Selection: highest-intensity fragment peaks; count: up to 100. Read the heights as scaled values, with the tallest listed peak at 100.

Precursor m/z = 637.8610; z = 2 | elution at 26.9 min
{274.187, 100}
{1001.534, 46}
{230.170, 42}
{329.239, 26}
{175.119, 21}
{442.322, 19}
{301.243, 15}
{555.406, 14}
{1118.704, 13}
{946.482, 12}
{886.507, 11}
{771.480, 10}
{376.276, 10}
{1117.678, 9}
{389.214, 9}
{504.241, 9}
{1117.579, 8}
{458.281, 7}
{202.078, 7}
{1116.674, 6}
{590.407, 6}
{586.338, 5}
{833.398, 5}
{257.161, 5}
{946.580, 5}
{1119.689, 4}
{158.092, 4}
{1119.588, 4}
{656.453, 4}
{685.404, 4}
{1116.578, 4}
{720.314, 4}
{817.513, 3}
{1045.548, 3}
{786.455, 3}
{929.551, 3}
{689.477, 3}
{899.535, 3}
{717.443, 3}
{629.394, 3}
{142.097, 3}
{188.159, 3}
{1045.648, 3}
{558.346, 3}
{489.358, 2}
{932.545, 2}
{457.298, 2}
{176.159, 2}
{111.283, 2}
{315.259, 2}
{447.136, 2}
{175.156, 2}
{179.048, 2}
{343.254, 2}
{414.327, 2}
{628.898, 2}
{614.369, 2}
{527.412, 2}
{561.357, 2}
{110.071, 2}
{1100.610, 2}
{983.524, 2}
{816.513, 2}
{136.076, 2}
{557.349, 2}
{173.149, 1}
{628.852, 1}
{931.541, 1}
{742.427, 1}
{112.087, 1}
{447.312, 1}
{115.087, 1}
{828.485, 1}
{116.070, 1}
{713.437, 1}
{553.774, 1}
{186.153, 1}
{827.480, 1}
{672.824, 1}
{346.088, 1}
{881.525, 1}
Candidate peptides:
1. (+229.16)-VLITDDDVR (99%)
PTMs: a TMT 6/10/11-plex tag on the N-terminus
Molecular formula: C52[13C]4H96N13[15N]O19
Mass error: -0.5 ppm
Bonds covered: 8 of 8
Protein match: histidine kinase (EG352_05675, A0AAD1DUP2)
Measured neutral mass: 1273.707 Da
Order not fixed by the main ion series: none
Annotation: 112.087 is immonium R-NH3, 158.092 is y1-NH3, 175.119 is y1, 230.170 is intact tag, 257.161 is y2-NH3, 274.187 is y2, 301.243 is a1, 329.239 is b1, 346.088 is internal-DDD, 389.214 is y3, 414.327 is a2, 442.322 is b2, 447.136 is internal-TDDD, 504.241 is y4, 527.412 is a3, 555.406 is b3, 628.852 is p-H2O^2+, 656.453 is b4, 720.314 is y6, 771.480 is b5, 833.398 is y7, 886.507 is b6, 946.482 is y8, 983.524 is b7-H2O, 1001.534 is b7, 1100.610 is b8

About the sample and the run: Sampled organism(s): Chryseobacterium sp. P567. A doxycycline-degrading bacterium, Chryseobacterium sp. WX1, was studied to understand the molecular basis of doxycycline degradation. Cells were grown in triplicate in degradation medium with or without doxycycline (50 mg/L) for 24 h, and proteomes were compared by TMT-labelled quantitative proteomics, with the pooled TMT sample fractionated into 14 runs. Recorded for this sample: strain: WX1; material: cells; time: 24 h; medium: doxycycline degradation medium. For digestion, trypsin was used. Instrument: Orbitrap Exploris 480 (fragmentation by HCD).